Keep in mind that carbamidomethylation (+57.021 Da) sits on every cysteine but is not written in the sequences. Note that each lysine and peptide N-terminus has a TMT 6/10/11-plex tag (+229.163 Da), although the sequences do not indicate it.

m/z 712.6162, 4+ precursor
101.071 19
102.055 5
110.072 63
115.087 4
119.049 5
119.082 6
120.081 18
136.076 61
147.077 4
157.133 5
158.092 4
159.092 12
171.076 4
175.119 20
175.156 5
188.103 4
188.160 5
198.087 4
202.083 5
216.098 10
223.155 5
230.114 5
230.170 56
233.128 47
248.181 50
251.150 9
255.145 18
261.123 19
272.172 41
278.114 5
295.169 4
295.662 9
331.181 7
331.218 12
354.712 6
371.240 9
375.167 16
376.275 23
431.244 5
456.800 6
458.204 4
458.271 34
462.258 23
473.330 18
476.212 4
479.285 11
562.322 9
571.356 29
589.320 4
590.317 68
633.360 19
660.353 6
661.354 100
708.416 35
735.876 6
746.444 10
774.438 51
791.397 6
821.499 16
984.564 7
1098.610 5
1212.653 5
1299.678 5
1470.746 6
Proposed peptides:
- TMQALPYNTQGNSNNYLHLSVPR (prob. 0.99)
Molecular formula: C121[13C]4H196N35[15N]O38S
Bond coverage: 17 of 22
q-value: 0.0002
Taxon: Bos taurus
Observed mass: 2846.436 Da
Labelled peaks:
immonium Q: 101.071
immonium H: 110.072
immonium Y: 136.076
y1-17: 158.092
y1: 175.119
internal-NT-28: 188.103
internal-NT-18: 198.087
internal-NS: 202.083
internal-NT: 216.098
internal-LH-28: 223.155
internal-TQ: 230.114
tag ion: 230.170
internal-PY-28: 233.128
internal-LH: 251.150
y2-17: 255.145
internal-PY: 261.123
y2: 272.172
internal-YN: 278.114
b1: 331.218
y6^2: 354.712
y3: 371.240
internal-PYN: 375.167
y4: 458.271
b2: 462.258
internal-PYNT: 476.212
a3: 562.322
y5: 571.356
b3: 590.317
a4: 633.360
b4: 661.354
y6: 708.416
y13^2: 735.876
a5: 746.444
b5: 774.438
y14-17^2: 791.397
y7: 821.499
y8: 984.564
y9: 1098.610
y10: 1212.653
y11: 1299.678
y13: 1470.746

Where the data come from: Sampled organism(s): Bos taurus. The sample: material: serum. The sample was digested using trypsin. These spectra were measured on Q Exactive.